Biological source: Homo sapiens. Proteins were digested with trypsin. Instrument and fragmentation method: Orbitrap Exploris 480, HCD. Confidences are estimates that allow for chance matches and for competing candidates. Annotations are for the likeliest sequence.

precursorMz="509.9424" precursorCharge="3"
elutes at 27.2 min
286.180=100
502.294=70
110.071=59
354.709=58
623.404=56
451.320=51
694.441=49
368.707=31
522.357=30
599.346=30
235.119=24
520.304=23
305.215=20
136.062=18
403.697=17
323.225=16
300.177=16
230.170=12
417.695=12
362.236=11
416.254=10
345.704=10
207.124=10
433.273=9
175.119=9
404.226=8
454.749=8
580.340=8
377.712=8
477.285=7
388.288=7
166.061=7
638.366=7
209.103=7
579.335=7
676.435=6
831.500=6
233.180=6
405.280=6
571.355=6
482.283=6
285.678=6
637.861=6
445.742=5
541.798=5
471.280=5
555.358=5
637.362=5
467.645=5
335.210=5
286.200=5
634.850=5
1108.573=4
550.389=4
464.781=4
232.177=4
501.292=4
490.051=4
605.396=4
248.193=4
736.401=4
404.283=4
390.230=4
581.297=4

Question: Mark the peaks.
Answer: 451.320 [y1]; 522.357 [y2]; 623.404 [y3]; 694.441 [y4]; 831.500 [y5]; 416.254 [y5^2]; 464.781 [y6^2]; 362.236 [b1]; 433.273 [b2]; 417.695 [b5^2]; 605.396 [y3-H2O]; 676.435 [y4-H2O]; 502.294 [b3-H3PO4]; 599.346 [b4-H3PO4]; 736.401 [b5-H3PO4]; 368.707 [b5-H3PO4^2]; 404.226 [b6-H3PO4^2]; 454.749 [b7-H3PO4^2]; 405.280 [a2]; 477.285 [prec-H3PO4^3]; 207.124 [int PH-CO]; 209.103 [int HA]; 235.119 [int PH]; 110.071 [imm(H)]; 305.215 [tag ion]

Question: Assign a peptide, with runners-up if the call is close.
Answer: [+304.2071]-GAS[+79.9663]PHATAK[+304.2071]
Estimated confidence: 0.99